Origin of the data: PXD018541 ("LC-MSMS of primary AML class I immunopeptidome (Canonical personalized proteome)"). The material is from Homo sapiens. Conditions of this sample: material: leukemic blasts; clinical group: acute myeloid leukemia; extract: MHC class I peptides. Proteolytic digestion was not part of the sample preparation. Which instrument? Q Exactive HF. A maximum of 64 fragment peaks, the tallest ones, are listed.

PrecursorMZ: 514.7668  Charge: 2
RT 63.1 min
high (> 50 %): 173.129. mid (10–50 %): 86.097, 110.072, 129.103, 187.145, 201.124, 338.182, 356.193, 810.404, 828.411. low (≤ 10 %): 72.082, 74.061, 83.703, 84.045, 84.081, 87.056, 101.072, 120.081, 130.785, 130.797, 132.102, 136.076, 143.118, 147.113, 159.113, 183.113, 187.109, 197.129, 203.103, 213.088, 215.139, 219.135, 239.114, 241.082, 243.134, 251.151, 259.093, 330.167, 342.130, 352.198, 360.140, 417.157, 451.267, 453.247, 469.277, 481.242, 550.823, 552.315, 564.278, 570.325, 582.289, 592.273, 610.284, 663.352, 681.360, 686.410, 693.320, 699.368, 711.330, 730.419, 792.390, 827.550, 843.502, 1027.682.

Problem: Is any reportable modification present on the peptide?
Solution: No, there is none to report.

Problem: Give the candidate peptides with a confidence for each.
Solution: SLEETLHTV
Chance of being right: 99%
Close rivals: none found

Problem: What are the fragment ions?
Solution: 72.082: Imm-V, 74.061: Imm-T, 84.045: Imm-E-H2O, 86.097: Imm-L/I, 110.072: Imm-H, 173.129: a2, 183.113: b2-H2O, 187.145: int TL-CO, 197.129: int TL-H2O, 201.124: b2, 215.139: int TL, 219.135: y2, 239.114: int HT, 241.082: int EE-H2O, 243.134: int LE, 251.151: int LH, 259.093: int EE, 330.167: b3, 338.182: y3-H2O, 342.130: int EET-H2O, 352.198: int TLH, 356.193: y3, 360.140: int EET, 451.267: y4-H2O, 453.247: int TLHT, 469.277: y4, 481.242: int ETLH, 552.315: y5-H2O, 570.325: y5, 681.360: y6-H2O, 699.368: y6, 792.390: b7-H2O, 810.404: b7, 828.411: y7

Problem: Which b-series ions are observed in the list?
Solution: b2, b3 and b7.

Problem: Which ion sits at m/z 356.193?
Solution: The ion at m/z 356.193 is y3, corresponding to the last 3 residues (HTV), charge 1+.

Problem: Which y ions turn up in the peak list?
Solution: y2, y3, y4, y5, y6 and y7.

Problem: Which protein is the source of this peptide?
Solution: Caveolae-associated protein 2 (CAVIN2, O95810), residues 192 to 200.